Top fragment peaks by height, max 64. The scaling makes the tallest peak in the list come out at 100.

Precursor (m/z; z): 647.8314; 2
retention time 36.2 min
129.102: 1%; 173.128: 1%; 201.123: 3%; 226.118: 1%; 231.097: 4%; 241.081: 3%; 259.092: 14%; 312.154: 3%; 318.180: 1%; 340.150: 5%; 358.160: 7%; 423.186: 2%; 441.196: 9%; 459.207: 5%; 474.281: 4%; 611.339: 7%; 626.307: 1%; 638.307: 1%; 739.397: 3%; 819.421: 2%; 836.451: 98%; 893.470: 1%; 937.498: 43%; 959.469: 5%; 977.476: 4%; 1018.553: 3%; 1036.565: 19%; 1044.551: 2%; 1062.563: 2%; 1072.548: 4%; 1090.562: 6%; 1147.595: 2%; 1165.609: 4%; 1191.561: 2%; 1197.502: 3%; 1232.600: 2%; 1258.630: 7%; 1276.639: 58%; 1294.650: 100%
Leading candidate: EEVTPQHRLW (99%)
Calculated monoisotopic mass: 1293.6466 Da | Mass error: +1.3 ppm | Explained intensity: 82% | Bonds covered: 9 of 9 | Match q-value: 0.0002 | From protein: Serine/threonine-protein kinase 11-interacting protein (STK11IP, Q8N1F8) | Protein positions: 924-933 | Protein's organism: Homo sapiens | Measured neutral mass: 1293.648 Da | Order not fixed by the main ion series: none
Labelled peaks:
129.102: 1% = n/a; 173.128: 1% = int(VT-CO); 201.123: 3% = int(VT); 226.118: 1% = int(PQ); 231.097: 4% = a2; 241.081: 3% = b2-H2O; 259.092: 14% = b2; 312.154: 3% = n/a; 318.180: 1% = y2; 340.150: 5% = b3-H2O; 358.160: 7% = b3; 423.186: 2% = n/a; 441.196: 9% = b4-H2O; 459.207: 5% = b4; 474.281: 4% = y3; 611.339: 7% = y4; 626.307: 1% = n/a; 638.307: 1% = n/a; 739.397: 3% = y5; 819.421: 2% = y6-NH3; 836.451: 98% = y6; 893.470: 1% = n/a; 937.498: 43% = y7; 959.469: 5% = b8-H2O; 977.476: 4% = b8; 1018.553: 3% = y8-H2O; 1036.565: 19% = y8; 1044.551: 2% = n/a; 1062.563: 2% = a9; 1072.548: 4% = b9-H2O; 1090.562: 6% = b9; 1147.595: 2% = y9-H2O; 1165.609: 4% = y9; 1191.561: 2% = n/a; 1197.502: 3% = n/a; 1232.600: 2% = n/a; 1258.630: 7% = n/a; 1276.639: 58% = n/a; 1294.650: 100% = prec

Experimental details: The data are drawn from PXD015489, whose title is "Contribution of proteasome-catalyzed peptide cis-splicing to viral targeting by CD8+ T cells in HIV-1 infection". Organism of origin: Homo sapiens. Sample conditions: strain: C8166; material: T cell line cells; treatment: HIV-1 IIIB infection; extract: HLA class I-bound peptides (W6/32 immunoprecipitation). No enzymatic digestion preceded the measurement of these peptides. Spectra were acquired on Orbitrap Fusion Lumos.